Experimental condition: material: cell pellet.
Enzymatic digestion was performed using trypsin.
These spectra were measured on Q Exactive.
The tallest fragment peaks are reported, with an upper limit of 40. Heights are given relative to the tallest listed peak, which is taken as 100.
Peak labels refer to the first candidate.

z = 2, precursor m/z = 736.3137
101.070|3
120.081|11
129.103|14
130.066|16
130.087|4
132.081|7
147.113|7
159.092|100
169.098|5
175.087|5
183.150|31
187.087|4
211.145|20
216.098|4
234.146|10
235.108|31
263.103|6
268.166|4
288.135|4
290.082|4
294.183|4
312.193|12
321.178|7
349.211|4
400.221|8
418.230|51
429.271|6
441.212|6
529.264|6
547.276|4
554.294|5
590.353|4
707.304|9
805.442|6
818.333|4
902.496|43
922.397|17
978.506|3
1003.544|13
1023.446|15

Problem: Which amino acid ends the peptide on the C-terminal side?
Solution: K = lysine.

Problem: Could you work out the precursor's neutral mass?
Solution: 1470.613 Da, where the mass equals 2 times (m/z − 1.00728).

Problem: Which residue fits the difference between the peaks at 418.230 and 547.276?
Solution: A difference of 129.046 is observed; it matches glutamate (E), residue mass 129.043.

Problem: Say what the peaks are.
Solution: {"W immonium": 159.092, "y4": 418.230, "a2": 235.108, "y8": 922.397, "y9": 1023.446, "y1-18": 129.103, "F immonium": 120.081, "y2": 234.146, "y6": 707.304, "y4-18": 400.221, "y1": 147.113, "y3": 321.178, "b2": 263.103, "y5-18": 529.264, "y1-17": 130.087, "internal WT": 288.135, "internal C[Carbamidomethyl]E": 290.082, "internal SQ": 216.098, "y5": 547.276, "y7-17": 818.333, "Q immonium": 101.070}

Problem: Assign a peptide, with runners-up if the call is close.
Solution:
#1 DFWTSQC[Carbamidomethyl]EPSSK (99%)
Likely co-fragmented peptide: SGLPITPGSAGAITTK, charge 2, m/z 735.91; its peaks: y3 349.211, y6 590.353, y9 805.442, y10 902.496, y11 1003.544